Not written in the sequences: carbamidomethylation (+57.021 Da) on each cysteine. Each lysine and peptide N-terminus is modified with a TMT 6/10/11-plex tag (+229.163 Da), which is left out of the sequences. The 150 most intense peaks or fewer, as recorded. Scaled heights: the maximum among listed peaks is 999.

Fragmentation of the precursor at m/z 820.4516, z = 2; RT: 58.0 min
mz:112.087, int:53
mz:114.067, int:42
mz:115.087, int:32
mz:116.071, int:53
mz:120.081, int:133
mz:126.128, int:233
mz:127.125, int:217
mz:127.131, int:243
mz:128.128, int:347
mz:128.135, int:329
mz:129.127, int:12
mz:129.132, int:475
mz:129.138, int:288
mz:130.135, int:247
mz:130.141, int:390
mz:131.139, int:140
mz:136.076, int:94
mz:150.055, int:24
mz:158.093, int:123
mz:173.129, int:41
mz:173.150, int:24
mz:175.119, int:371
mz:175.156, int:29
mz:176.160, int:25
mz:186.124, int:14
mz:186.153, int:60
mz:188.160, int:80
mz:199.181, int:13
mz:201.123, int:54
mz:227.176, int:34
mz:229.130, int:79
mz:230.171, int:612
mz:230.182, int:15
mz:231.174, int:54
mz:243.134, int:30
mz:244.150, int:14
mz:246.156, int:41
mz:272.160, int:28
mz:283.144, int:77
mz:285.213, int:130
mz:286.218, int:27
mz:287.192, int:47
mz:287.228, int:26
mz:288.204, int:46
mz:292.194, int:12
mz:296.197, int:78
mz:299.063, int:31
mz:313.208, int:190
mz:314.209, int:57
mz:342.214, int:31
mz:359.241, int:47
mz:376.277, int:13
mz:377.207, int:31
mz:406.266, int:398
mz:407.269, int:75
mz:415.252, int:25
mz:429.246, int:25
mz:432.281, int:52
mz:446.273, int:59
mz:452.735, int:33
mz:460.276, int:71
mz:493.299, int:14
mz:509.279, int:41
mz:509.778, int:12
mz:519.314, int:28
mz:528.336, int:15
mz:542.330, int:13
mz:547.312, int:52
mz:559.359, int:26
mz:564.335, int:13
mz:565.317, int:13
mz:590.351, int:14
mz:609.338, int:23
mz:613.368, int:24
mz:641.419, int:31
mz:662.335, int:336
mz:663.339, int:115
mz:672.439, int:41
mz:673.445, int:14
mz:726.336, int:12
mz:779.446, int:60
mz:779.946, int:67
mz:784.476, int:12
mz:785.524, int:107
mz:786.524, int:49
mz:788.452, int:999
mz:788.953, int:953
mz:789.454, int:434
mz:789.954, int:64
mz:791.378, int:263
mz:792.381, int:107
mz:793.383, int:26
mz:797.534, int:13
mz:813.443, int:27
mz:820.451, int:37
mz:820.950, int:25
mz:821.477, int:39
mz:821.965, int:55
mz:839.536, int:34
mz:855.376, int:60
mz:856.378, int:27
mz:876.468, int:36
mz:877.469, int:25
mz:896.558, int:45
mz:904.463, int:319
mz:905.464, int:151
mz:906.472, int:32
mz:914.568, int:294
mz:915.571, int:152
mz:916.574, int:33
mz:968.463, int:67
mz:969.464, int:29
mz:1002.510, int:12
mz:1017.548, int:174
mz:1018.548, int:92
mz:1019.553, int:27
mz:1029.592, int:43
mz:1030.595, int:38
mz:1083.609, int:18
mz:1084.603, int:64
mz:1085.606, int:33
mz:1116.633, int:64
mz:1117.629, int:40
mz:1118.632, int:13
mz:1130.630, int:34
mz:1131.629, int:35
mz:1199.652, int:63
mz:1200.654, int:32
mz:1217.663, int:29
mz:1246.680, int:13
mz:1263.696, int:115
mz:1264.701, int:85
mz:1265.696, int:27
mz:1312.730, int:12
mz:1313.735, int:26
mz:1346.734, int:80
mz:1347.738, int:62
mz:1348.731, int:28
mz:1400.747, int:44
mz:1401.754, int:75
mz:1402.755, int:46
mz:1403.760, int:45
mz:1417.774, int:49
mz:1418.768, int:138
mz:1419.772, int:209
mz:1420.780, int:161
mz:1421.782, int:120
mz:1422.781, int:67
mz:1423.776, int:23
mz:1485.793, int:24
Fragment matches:
m/z 175.12: y1 +R
m/z 246.16: y2 +A
m/z 359.24: y3 +L
m/z 446.27: y4 +S
m/z 559.36: y5 +L
m/z 672.44: y6 +L
m/z 785.52: y7 +I
m/z 914.57: y8 +E
m/z 1029.59: y9 +D
m/z 1116.63: y10 +S
m/z 1263.70: y11 +F
m/z 377.21: b1 +M[+15.9949]
m/z 726.34: b4 +FSD
m/z 855.38: b5 +E
m/z 968.46: b6 +I
m/z 158.09: y1-NH3
m/z 229.13: y2-NH3
m/z 342.21: y3-NH3
m/z 429.25: y4-NH3
m/z 542.33: y5-NH3
m/z 896.56: y8-H2O
m/z 1246.68: y11-NH3
m/z 460.28: b2-CH4SO
m/z 547.31: b3-CH4SO
m/z 662.34: b4-CH4SO
m/z 791.38: b5-CH4SO
m/z 904.46: b6-CH4SO
m/z 1017.55: b7-CH4SO
m/z 1130.63: b8-CH4SO
m/z 1217.66: b9-CH4SO
m/z 788.45: parent-CH4SO++
m/z 820.45: parent++
m/z 272.16: internal SLA
m/z 296.20: internal LLS-H2O
m/z 314.21: internal LLS
m/z 112.09: immonium R-NH3
m/z 120.08: immonium F
m/z 230.17: whole tag
m/z 126.13: reporter
m/z 127.13: reporter
m/z 127.13: reporter
m/z 128.13: reporter
m/z 128.14: reporter
m/z 129.13: reporter
m/z 129.13: reporter
m/z 129.14: reporter
m/z 130.14: reporter
m/z 130.14: reporter
m/z 131.14: reporter
m/z 231.17: whole tag isotope
m/z 663.34: b4-CH4SO isotope
m/z 673.45: y6 isotope
m/z 786.52: y7 isotope
m/z 788.95: parent-CH4SO++ isotope
m/z 789.45: parent-CH4SO++ 2nd isotope
m/z 789.95: parent-CH4SO++ 3rd isotope
m/z 792.38: b5-CH4SO isotope
m/z 793.38: b5-CH4SO 2nd isotope
m/z 820.95: parent++ isotope
m/z 856.38: b5 isotope
m/z 905.46: b6-CH4SO isotope
m/z 906.47: b6-CH4SO 2nd isotope
m/z 915.57: y8 isotope
m/z 916.57: y8 2nd isotope
m/z 969.46: b6 isotope
m/z 1018.55: b7-CH4SO isotope
m/z 1019.55: b7-CH4SO 2nd isotope
m/z 1030.60: y9 isotope
m/z 1117.63: y10 isotope
m/z 1118.63: y10 2nd isotope
m/z 1131.63: b8-CH4SO isotope
m/z 1264.70: y11 isotope
m/z 1265.70: y11 2nd isotope
Assignment: M[+15.9949]FSDEILLSLAR
Confidence: 0.99
Molecular formula: C70[13C]4H123N16[15N]O22S; Monoisotopic mass: 1638.8854 Da; Error: +2.0 ppm; Matched intensity: 73%; Bonds covered: 11 of 11; Source protein: Protein O-glucosyltransferase 3 (Poglut3, G5E897); Position in protein: 212-223; Taxon: Mus musculus; Observed mass: 1638.889 Da; Stretches of unproven order: none

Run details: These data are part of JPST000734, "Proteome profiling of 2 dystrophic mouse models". Source organism: Mus musculus. Sample conditions: strain: C57BL/6 background; material: tibialis anterior muscle; health: mixed: healthy and Duchenne muscular dystrophy models; multiplexed genotypes: wild type, mdx, mdx52 (3 mice each); fraction: IEF fraction 36. Digestion of the proteins employed trypsin. Which instrument and fragmentation? Q Exactive and HCD.